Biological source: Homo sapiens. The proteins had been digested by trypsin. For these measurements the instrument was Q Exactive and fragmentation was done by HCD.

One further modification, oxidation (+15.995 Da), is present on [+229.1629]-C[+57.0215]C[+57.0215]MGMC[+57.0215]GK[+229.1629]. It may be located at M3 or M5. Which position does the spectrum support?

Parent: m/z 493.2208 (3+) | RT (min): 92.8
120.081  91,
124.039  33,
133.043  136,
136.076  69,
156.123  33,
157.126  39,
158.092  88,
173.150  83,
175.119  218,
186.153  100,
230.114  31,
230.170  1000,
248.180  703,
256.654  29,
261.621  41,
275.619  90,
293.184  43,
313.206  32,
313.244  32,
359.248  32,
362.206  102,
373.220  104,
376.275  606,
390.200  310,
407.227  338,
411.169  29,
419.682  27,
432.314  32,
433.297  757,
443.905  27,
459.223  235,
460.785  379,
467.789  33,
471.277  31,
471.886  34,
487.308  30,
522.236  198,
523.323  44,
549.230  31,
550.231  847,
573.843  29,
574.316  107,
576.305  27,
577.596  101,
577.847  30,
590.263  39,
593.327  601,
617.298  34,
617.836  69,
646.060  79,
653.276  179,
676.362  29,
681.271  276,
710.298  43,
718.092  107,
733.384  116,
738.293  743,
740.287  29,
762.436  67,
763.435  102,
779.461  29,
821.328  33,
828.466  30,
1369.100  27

M5 is the site: [+229.1629]-C[+57.0215]C[+57.0215]MGM[+15.9949]C[+57.0215]GK[+229.1629]. The signal assigned to b(3)+ at 681.271 and b(4)+ at 738.293 is compatible with M5 and not with M3.

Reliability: 99%
Marked peaks: {"133.04": "imm. C(cam)", "230.17": "tag ion", "359.25": "y(1)-NH3+", "362.21": "a(1)+", "376.28": "y(1)+", "390.20": "b(1)+", "433.30": "y(2)+", "471.89": "precursor-CH4SO+++", "522.24": "a(2)+", "550.23": "b(2)+", "576.31": "y(3)-NH3+", "593.33": "y(3)+", "653.28": "a(3)+", "676.36": "y(4)-CH4SO+", "681.27": "b(3)+", "710.30": "a(4)+", "733.38": "y(5)-CH4SO+", "738.29": "b(4)+", "821.33": "b(5)-CH4SO+"}